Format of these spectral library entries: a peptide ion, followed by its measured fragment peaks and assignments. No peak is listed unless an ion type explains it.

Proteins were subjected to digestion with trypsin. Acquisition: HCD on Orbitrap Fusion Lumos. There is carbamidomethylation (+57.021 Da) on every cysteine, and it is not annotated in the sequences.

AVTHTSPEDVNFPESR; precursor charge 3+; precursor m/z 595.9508
171.112 (4) <b2+>
175.118 (6) <y1+>
214.118 (5) <internal VN>
227.102 (8) <internal PE>
244.626 (18) <y4++>
262.150 (22) <y2+>
318.160 (5) <y5++>
342.128 (9) <internal PED>
391.193 (8) <y3+>
460.707 (6) <b9-H2O++>
469.713 (15) <b9++>
488.245 (100) <y4+>
510.266 (9) <b5+>
579.286 (13) <b6-H2O+>
635.314 (35) <y5+>
732.328 (12) <y6-NH3+>
749.356 (47) <y6+>
823.394 (9) <b8+>
920.408 (6) <b9-H2O+>
938.419 (64) <b9+>
1037.487 (17) <b10+>
1151.529 (18) <b11+>
Match probability: 0.99